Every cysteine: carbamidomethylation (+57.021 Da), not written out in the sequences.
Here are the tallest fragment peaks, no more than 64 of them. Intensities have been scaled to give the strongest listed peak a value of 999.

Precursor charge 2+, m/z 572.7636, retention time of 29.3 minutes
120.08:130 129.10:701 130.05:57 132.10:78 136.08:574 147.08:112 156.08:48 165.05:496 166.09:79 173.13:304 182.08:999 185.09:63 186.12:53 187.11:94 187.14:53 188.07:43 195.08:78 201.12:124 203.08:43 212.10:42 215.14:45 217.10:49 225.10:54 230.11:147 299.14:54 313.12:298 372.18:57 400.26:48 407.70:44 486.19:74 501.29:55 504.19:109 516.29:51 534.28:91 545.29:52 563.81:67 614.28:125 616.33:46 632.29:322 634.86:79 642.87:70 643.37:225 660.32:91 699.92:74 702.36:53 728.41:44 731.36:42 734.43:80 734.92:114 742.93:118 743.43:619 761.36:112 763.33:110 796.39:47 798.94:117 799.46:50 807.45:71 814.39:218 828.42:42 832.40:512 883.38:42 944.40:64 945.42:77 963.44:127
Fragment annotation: y1 +Y at 182.08, y2 +M at 313.12, y8 at 944.40, b2 +SL at 201.12, b5 +KSE at 545.29, b6 +D at 660.32, b7 +T at 761.36, b8 +A at 832.40, b9 +M at 963.44, b7-H2O^2 at 372.18, b8-H2O at 814.39, b8-H2O^2 at 407.70, b9-H2O at 945.42, a2 at 173.13, immonium Y at 136.08
Best match: SLKSEDTAMY
How sure: high, 99%
Not ruled out: none in contention
Explained intensity: 40%; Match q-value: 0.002; Measured neutral mass: 1143.513 Da; Specificity: one end was not made by the enzyme

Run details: Species: Homo sapiens. Conditions of this sample: strain: HEK 293T; extract: chymotrypsin digest. Protease: chymotrypsin. Fragment spectra were generated by HCD and measured on Q Exactive.